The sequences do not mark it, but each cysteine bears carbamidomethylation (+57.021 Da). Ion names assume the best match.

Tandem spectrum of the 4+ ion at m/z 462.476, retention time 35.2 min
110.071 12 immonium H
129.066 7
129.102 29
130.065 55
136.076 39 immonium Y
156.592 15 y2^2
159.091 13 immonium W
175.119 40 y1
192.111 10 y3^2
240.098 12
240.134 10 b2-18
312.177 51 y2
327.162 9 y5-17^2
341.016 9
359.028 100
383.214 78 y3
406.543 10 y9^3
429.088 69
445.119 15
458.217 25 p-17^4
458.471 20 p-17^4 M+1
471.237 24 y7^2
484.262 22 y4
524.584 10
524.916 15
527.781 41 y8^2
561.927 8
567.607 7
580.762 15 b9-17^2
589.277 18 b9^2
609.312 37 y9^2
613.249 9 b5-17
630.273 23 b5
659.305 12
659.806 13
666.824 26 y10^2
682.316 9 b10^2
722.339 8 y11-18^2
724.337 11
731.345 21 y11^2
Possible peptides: {"KEQEDYIRDWTAHR": 0.99}
Elemental formula: C80H119N25O26
Explained intensity: 61%
Bonds covered: 10 of 13
Order not shown by the fragments: K1-Q3, R8-D9

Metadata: The sample derives from Homo sapiens. Tandem mass spectra were obtained by HCD.